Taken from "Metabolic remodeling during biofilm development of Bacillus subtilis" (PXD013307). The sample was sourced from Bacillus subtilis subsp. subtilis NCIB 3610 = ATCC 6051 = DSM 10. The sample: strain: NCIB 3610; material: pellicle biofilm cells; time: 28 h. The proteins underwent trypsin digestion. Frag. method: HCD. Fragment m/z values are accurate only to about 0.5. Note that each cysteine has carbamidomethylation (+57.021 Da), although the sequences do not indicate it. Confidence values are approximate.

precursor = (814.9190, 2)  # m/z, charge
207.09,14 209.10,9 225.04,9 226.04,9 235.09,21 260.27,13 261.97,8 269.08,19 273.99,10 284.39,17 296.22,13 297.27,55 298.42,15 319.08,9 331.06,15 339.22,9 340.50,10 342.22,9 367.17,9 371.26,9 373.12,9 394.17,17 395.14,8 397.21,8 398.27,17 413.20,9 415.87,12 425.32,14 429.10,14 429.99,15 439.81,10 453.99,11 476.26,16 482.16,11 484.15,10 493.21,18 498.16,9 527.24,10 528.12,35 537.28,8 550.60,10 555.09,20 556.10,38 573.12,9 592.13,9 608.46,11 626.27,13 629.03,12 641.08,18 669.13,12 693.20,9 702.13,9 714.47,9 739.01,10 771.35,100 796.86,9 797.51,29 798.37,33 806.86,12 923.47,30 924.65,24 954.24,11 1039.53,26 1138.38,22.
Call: AYLTEQPAEAALSHK (prob. 99%)
Chemical formula: C72H113N19O24; Theoretical neutral mass: 1627.8206 Da; Matched intensity: 10%; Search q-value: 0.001; From protein: Polyketide synthase PksL (pksL, Q05470); Location: 3665-3679; Protein's organism: Bacillus subtilis; Order not shown by the fragments: A1-Y2, L3-Q6, P7-E9, S13-K15
Labelled peaks: 207.09 -> a(2); 235.09 -> b(2); 371.26 -> y(3); 484.15 -> y(4); 537.28 -> y(5)-H2O; 626.27 -> y(6); 923.47 -> y(9)